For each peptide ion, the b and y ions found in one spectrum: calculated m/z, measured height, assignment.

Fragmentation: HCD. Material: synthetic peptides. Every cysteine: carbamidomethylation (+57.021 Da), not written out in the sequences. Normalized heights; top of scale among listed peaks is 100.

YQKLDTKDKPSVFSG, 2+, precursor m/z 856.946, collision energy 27
163.071/8 y2
292.129/100 b2
310.140/10 y3
420.224/17 b3
533.308/45 b4
593.293/46 y6
648.335/30 b5
702.380/55 b12²⁺
711.385/65 y13²⁺
721.388/25 y7
775.415/11 y14²⁺
775.914/68 b13²⁺
819.430/39 b14²⁺
836.415/23 y8
877.478/11 b7
964.510/10 y9
992.505/21 b8
1065.557/35 y10
1120.600/28 b9
1180.584/42 y11
1293.668/40 y12
1403.753/11 b12
1421.763/23 y13

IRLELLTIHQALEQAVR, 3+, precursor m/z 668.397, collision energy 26
175.119/20 y1
270.192/3 b2
274.187/3 y2
345.224/9 y3
358.208/3 y6²⁺
420.271/5 b7²⁺
457.756/6 y8²⁺
473.283/20 y4
512.319/5 b4
526.286/88 y9²⁺
545.343/72 b9²⁺
582.828/7 y10²⁺
602.326/33 y5
609.372/94 b10²⁺
625.403/5 b5
633.352/8 y11²⁺
644.890/70 b11²⁺
689.894/5 y12²⁺
701.432/20 b12²⁺
715.410/53 y6
738.487/9 b6
746.436/4 y13²⁺
765.954/16 b13²⁺
786.447/100 y7
829.983/8 b14²⁺
839.535/31 b7
865.502/14 b15²⁺
867.499/10 y15²⁺
914.505/89 y8
915.036/8 b16²⁺
952.619/84 b8
1051.564/26 y9
1089.678/12 b9
1164.648/4 y10

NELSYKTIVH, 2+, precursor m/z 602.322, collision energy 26
156.077/100 y1
244.093/66 b2
255.145/18 y2
357.177/29 b3
368.229/5 y3
424.237/4 y7²⁺
444.209/9 b4
469.277/12 y4
480.779/45 y8²⁺
545.301/16 y9²⁺
597.372/15 y5
735.367/3 b6
760.435/19 y6
836.415/8 b7
847.467/65 y7
949.499/13 b8
960.551/37 y8
1048.567/42 b9

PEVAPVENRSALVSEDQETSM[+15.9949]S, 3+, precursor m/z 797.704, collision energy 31
106.050/2 y1
227.103/100 b2
253.085/58 y2
326.171/82 b3
340.117/41 y3
397.208/60 b4
441.165/16 y4
575.796/15 b11²⁺
632.338/25 b12²⁺
681.872/29 b13²⁺
725.388/5 b14²⁺
847.423/23 b16²⁺
911.453/12 b17²⁺
975.974/13 b18²⁺
1150.585/5 b11
1263.669/5 b12
1362.738/12 b13

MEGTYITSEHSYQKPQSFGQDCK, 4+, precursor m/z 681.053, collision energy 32
147.113/20 y1
261.090/72 b2
304.129/41 y5²⁺
307.143/100 y2
422.170/23 y3
533.735/49 y9²⁺
642.620/22 y16³⁺
676.302/26 y17³⁺
713.997/22 y18³⁺
768.351/26 y19³⁺
786.859/22 y13²⁺
805.690/20 b21³⁺
821.041/41 y21³⁺
841.351/20 y7
855.389/27 y14²⁺
864.055/27 y22³⁺
919.910/26 y15²⁺
963.426/21 y16²⁺
1013.950/85 y17²⁺
1066.462/70 y9
1070.492/44 y18²⁺

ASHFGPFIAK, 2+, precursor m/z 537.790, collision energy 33
147.113/74 y1
159.076/4 b2
218.150/77 y2
296.135/75 b3
299.143/6 b6²⁺
331.234/19 y3
372.677/5 b7²⁺
443.204/28 b4
458.756/94 y8²⁺
478.302/3 y4
500.225/27 b5
502.272/20 y9²⁺
575.355/20 y5
597.278/4 b6
632.377/85 y6
744.346/77 b7
779.445/100 y7
857.430/27 b8
916.504/10 y8
928.468/9 b9
1003.536/1 y9

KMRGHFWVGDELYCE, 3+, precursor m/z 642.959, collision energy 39
148.060/100 y1
308.091/73 y2
379.200/10 b6²⁺
416.244/3 b3
471.154/4 y3
472.240/35 b7²⁺
521.774/30 b8²⁺
550.285/10 b9²⁺
607.798/44 b10²⁺
610.324/17 b5
672.319/35 b11²⁺
728.861/5 b12²⁺
757.393/19 b6
943.472/12 b7
1042.540/4 b8
1214.589/5 b10

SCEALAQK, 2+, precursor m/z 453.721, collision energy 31
147.113/20 y1
248.070/48 b2
275.171/19 y2
346.208/35 y3
377.113/11 b3
410.205/17 y7²⁺
448.150/9 b4
459.293/24 y4
530.330/53 y5
561.234/3 b5
632.271/1 b6
659.372/100 y6
819.403/5 y7

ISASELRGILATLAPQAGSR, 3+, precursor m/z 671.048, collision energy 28
175.119/1 y1
201.123/6 b2
272.160/1 b3
308.164/30 y6²⁺
319.172/2 y3
343.683/7 y7²⁺
359.193/1 b4
390.210/4 y4
400.225/1 y8²⁺
407.725/1 b8²⁺
464.267/4 b9²⁺
488.235/1 b5
518.268/3 y5
520.809/5 b10²⁺
556.327/5 b11²⁺
606.851/10 b12²⁺
615.321/100 y6
663.393/2 b13²⁺
686.358/40 y7
698.912/2 b14²⁺
705.912/1 y14²⁺
757.420/2 b7
762.454/3 y15²⁺
799.442/13 y8
814.442/3 b8
826.976/2 y16²⁺
870.492/7 y17²⁺
900.490/11 y9
906.010/17 y18²⁺
927.526/12 b9
949.526/16 y19²⁺
971.527/5 y10
1040.610/6 b10
1084.611/2 y11
1111.647/7 b11
1212.695/8 b12
1325.779/2 b13
1396.816/5 b14